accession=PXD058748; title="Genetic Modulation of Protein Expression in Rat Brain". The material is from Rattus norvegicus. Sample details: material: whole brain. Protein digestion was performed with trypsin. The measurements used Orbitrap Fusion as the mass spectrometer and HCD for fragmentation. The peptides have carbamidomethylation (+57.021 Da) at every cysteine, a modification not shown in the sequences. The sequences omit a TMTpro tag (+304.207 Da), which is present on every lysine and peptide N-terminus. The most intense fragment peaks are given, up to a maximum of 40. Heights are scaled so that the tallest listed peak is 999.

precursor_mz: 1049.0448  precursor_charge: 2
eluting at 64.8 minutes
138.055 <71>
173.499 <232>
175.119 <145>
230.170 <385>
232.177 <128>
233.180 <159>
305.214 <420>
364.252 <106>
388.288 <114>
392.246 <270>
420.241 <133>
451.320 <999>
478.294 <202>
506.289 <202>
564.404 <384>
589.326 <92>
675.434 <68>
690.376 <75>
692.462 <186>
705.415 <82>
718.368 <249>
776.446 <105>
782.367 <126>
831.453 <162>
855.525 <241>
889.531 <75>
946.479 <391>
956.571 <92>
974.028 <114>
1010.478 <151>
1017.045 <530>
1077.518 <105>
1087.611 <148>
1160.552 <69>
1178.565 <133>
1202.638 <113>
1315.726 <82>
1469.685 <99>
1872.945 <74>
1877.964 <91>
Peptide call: SNM(+15.99)EIDMTYQLK
Certainty: near certain, 99%
Elemental formula: C78[13C]14H151N17[15N]4O29S2 | Monoisotopic mass: 2096.0779 Da | Precursor mass error: -1.4 ppm | Intensity explained: 73% | Taxon: Rattus norvegicus | Precursor neutral mass: 2096.075 Da | Order taken from the database: M3-E4
Ion assignments: y1 451.320; precursor-CH4SO^2 1017.045; intact tag 305.214; b6-CH4SO 946.479; y2 564.404; b1 392.246; b4-CH4SO 718.368; y4 855.525; a2 478.294; b2 506.289; y3 692.462; b5-CH4SO 831.453; b6 1010.478; y6 1087.611; b8-CH4SO 1178.565; b4 782.367; y7 1202.638; a1 364.252; b7-CH4SO 1077.518; b10-CH4SO 1469.685; b3-CH4SO 589.326; y5 956.571; y8 1315.726; y3-NH3 675.434